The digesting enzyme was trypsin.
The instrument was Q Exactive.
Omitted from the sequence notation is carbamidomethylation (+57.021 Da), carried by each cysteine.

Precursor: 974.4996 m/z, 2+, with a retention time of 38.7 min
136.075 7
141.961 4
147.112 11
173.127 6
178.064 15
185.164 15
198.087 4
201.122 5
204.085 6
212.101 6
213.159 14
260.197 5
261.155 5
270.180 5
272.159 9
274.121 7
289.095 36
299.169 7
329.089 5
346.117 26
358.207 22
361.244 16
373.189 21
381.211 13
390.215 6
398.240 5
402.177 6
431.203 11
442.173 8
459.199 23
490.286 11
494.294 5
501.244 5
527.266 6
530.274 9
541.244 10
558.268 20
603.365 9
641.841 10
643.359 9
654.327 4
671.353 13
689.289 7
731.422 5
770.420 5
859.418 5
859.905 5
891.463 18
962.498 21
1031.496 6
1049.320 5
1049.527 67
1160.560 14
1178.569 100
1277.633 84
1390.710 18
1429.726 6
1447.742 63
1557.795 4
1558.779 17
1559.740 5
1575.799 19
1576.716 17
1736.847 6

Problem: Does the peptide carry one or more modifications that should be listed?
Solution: Modifications to report: none.

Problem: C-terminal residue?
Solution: The residue is lysine (K).

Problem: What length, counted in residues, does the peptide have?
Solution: Its length is 17 residues.

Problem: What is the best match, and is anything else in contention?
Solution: VLCQGLVESACQLETLK
Posterior probability: 99%
Competing matches: nothing close

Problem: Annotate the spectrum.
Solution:
- y1, 147.112
- a2, 185.164
- b2, 213.159
- y2, 260.197
- int GLV, 270.180
- int LC, 274.121
- int CQ, 289.095
- int QGL, 299.169
- int CQG, 346.117
- y3, 361.244
- b3, 373.189
- int QGLV, 398.240
- int LCQ, 402.177
- int LCQG, 459.199
- y4, 490.286
- b4, 501.244
- a5, 530.274
- b5-NH3, 541.244
- b5, 558.268
- y5, 603.365
- a6, 643.359
- b6-NH3, 654.327
- b6, 671.353
- y6, 731.422
- b7, 770.420
- y15-H2O++, 859.418
- y15-NH3++, 859.905
- y7, 891.463
- y8, 962.498
- y9, 1049.527
- y10-H2O, 1160.560
- y10, 1178.569
- y11, 1277.633
- y12, 1390.710
- y13-H2O, 1429.726
- y13, 1447.742
- y14-H2O, 1557.795
- y14-NH3, 1558.779
- y14, 1575.799

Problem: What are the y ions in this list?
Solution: y1, y2, y3, y4, y5, y6, y7, y8, y9, y10, y11, y12, y13 and y14.

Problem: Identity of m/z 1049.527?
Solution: It is y9 at m/z 1049.527: the last 9 residues (SACQLETLK), charge 1+.

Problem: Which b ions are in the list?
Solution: b2, b3, b4, b5, b6 and b7.